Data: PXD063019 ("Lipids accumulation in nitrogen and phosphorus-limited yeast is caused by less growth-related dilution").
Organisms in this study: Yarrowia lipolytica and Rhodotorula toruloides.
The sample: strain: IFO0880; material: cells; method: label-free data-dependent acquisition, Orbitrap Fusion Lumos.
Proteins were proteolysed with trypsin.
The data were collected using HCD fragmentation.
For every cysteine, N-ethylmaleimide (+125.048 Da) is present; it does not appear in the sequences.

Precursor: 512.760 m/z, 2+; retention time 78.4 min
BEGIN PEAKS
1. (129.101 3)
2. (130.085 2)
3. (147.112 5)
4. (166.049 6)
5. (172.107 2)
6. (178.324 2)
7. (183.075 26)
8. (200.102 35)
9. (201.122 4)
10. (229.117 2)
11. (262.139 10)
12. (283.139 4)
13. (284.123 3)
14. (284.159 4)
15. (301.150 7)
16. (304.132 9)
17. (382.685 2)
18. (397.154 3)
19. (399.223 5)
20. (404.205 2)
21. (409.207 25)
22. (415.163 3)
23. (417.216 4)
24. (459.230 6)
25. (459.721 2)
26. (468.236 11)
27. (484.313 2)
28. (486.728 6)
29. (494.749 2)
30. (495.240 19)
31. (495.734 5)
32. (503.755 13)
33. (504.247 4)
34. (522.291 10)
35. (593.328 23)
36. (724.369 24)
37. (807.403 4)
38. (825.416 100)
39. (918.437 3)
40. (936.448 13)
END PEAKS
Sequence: AQTMAIFDK - 0.99
Modifications: none; Elemental formula: C45H73N11O14S; Calculated mass: 1023.5059 Da; Bonds covered: 7 of 8; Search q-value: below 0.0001; Cleavage: one end was not made by the enzyme; Order not fixed by the main ion series: A1-Q2
Annotated peaks: 147.112 is y1 +K, 262.139 is y2 +D, 409.207 is y3 +F, 522.291 is y4 +I, 593.328 is y5 +A, 724.369 is y6 +M, 825.416 is y7 +T, 200.102 is b2 +AQ, 301.150 is b3 +T, 129.101 is y1-H2O, 130.085 is y1-NH3, 807.403 is y7-H2O, 404.205 is y7-H2O++, 936.448 is y8-NH3, 468.236 is y8-H2O++, 183.075 is b2-NH3, 283.139 is b3-H2O, 284.123 is b3-NH3, 415.163 is b4-NH3, 172.107 is a2, 503.755 is p-H2O++, 504.247 is p-NH3++, 304.132 is internal TMA, 417.216 is internal TMAI